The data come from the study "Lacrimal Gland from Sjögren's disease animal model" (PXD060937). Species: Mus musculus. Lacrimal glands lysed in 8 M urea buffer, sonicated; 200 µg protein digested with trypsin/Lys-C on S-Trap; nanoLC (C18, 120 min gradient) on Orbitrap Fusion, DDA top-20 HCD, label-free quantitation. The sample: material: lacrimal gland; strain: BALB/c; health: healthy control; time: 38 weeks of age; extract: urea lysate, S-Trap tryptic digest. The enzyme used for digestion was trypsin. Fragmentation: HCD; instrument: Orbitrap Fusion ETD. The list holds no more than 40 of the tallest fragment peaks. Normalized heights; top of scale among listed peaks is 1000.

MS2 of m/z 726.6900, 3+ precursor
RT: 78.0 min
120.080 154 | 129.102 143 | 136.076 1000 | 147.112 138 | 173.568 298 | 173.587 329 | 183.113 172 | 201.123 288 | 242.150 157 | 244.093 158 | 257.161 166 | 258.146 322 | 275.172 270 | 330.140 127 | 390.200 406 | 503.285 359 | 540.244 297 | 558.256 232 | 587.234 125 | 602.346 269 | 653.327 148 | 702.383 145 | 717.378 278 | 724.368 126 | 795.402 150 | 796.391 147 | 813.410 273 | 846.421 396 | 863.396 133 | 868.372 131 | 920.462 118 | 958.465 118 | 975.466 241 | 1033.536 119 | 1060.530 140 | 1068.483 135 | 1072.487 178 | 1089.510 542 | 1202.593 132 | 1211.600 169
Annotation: immonium Y = 136.076, y9 = 1089.510, y3 = 390.200, y7 = 846.421, y4 = 503.285, y2-NH3 = 258.146, b5-H2O = 540.244, a2 = 201.123, y6 = 717.378, b8 = 813.410, y2 = 275.172, y5 = 602.346, y8 = 975.466, b5 = 558.256, y9-NH3 = 1072.487, y2-H2O = 257.161, NE internal = 244.093, QI internal = 242.150, b8-H2O = 795.402, b6-H2O = 653.327, b8-NH3 = 796.391, y1-H2O = 129.102, y1 = 147.112, y10 = 1202.593, SNQ internal = 330.140, b7-H2O = 724.368, b9-H2O = 958.465
Top candidate: EVSNQIAAYLNEEDVLDQK
ID confidence: 0.99
Mass error: -0.3 ppm
Bonds covered: 12 of 18
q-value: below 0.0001
Protein match: Lactoperoxidase (Lpo, Q5SW46)
Species: Mus musculus